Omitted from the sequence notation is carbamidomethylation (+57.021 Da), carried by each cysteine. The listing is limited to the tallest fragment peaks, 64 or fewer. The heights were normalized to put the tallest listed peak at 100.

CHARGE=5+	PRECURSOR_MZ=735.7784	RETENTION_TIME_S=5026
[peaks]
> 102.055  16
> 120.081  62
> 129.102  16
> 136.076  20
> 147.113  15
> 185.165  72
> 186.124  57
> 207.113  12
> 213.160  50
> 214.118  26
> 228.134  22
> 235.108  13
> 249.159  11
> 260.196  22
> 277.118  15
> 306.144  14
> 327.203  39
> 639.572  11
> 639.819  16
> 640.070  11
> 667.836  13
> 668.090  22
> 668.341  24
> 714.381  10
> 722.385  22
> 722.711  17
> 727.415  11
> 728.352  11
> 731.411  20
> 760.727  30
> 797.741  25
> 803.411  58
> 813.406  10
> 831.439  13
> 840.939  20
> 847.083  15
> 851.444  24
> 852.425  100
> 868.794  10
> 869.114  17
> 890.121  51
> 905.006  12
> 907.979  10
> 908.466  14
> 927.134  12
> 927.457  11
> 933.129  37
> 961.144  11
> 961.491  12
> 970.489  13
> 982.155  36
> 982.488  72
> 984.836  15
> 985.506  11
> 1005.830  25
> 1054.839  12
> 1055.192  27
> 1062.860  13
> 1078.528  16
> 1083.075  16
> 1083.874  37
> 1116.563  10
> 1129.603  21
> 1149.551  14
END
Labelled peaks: 102.055 is E immonium | 120.081 is F immonium | 129.102 is y1-H2O | 147.113 is y1 | 185.165 is a2 | 186.124 is NV-CO internal | 207.113 is SF-CO internal | 213.160 is b2 | 214.118 is NV internal | 228.134 is LN internal | 235.108 is SF internal | 260.196 is y2 | 277.118 is FE internal | 306.144 is SFA internal | 327.203 is b3 | 714.381 is b7-NH3 | 722.385 is y19+++ | 731.411 is b7 | 760.727 is y20+++ | 803.411 is y21+++ | 840.939 is y14++ | 852.425 is y22+++ | 890.121 is y23+++ | 933.129 is y24+++ | 982.155 is y25+++ | 982.488 is y25+++ 13C | 1005.830 is y26+++ | 1083.075 is y19++ | 1083.874 is y28+++
Candidates:
1) VLNVSFAFELM(+15.99)QDGGLEKPKPRPEDIVNCDLK (99%)
Modified residues: oxidation on M11
Elemental formula: C162H260N42O51S2
Theoretical neutral mass: 3673.8484 Da
Observed mass: 3673.856 Da

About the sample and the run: The sample was prepared from Homo sapiens. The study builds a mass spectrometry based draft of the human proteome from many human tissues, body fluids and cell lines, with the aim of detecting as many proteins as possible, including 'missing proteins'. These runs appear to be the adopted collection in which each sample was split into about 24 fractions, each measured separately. The sample was digested using trypsin. For these spectra the fragmentation method was HCD.